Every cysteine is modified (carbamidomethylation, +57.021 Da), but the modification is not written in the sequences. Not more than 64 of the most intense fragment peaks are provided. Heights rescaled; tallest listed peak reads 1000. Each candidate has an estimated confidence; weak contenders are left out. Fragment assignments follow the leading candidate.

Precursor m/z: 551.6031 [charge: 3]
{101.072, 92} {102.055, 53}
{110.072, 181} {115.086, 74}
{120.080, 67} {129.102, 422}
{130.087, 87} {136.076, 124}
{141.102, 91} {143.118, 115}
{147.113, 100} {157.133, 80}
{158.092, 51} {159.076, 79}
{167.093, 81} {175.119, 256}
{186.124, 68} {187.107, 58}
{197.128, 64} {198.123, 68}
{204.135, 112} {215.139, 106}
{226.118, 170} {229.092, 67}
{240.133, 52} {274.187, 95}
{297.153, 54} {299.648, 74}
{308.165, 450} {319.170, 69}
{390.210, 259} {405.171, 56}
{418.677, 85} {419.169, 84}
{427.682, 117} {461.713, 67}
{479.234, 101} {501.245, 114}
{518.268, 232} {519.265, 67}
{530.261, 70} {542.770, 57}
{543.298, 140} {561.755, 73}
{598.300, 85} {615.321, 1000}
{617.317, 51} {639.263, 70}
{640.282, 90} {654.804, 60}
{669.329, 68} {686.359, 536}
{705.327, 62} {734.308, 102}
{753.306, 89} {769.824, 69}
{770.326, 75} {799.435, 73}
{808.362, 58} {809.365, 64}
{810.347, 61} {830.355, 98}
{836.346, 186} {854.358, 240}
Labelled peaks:
ion	m/z
Q immonium	101.072
H immonium	110.072
y1-NH3	158.092
y1	175.119
int TI-H2O	197.128
int PQ-CO	198.123
int TI	215.139
int PQ	226.118
b2	229.092
int APQ	297.153
y6-NH3(2+)	299.648
y6(2+)	308.165
y3	319.170
y4	390.210
b7-H2O(2+)	418.677
b7-NH3(2+)	419.169
b7(2+)	427.682
b4	479.234
y5-NH3	501.245
y5	518.268
y6-NH3	598.300
y6	615.321
b5	639.263
y7-NH3	669.329
y7	686.359
b6	753.306
y8	799.435
b7-H2O	836.346
b7	854.358
Sequences that fit:
* NNIHCNTIAPQAGSR, probability 0.99
Mods: only the fixed ones
Formula: C66H109N25O23S
Precursor error: +1.6 ppm
Explained intensity: 62%
Backbone bonds with an ion: 11 of 14
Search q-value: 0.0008
Observed mass: 1651.787 Da
Stretches of unproven order: I3-H4, G13-S14

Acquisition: Sample species: Equus caballus. Recorded for this sample: material: embryo (conceptus). The digest was prepared with trypsin. Spectra were recorded on Q Exactive HF using HCD fragmentation.